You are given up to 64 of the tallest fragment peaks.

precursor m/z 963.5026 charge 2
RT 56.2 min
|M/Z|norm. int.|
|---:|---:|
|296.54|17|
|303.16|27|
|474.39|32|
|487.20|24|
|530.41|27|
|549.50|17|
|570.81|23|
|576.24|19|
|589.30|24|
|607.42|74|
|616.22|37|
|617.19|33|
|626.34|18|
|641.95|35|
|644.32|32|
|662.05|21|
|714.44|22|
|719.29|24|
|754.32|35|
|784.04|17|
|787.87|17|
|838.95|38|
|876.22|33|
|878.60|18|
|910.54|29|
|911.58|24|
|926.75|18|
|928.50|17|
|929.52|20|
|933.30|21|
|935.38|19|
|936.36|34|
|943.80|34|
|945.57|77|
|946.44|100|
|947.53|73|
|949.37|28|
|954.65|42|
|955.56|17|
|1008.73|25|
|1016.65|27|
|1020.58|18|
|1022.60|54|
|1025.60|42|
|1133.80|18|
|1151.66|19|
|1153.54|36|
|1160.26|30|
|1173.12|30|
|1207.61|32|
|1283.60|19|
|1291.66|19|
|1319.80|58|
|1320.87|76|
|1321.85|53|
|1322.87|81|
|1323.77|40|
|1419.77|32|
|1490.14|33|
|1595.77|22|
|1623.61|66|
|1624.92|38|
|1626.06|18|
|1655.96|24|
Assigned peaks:
y(3)	303.16
b(6)-18	589.30
b(6)	607.42
y(6)-18	626.34
b(11)^2	641.95
y(6)	644.32
b(7)	754.32
y(8)	910.54
p-18^2	954.65
b(9)	1016.65
y(9)	1025.60
b(10)	1153.54
y(11)	1319.80
Top candidate: LHSVAVFFDHELLDGAR (confidence 99%)
Formula: C88H132N24O25
Theoretical neutral mass: 1924.9795 Da
Explained intensity: 23%
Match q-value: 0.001
Protein's organism: Cutibacterium granulosum
Order taken from the database: L1-V6, L12-D14, G15-R17

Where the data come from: The specimen is from Cutibacterium granulosum DSM 20700. The digest was prepared with trypsin. MS/MS on Orbitrap Fusion Lumos, fragmentation by CID. MS2 resolution: low (0.5 m/z tolerance).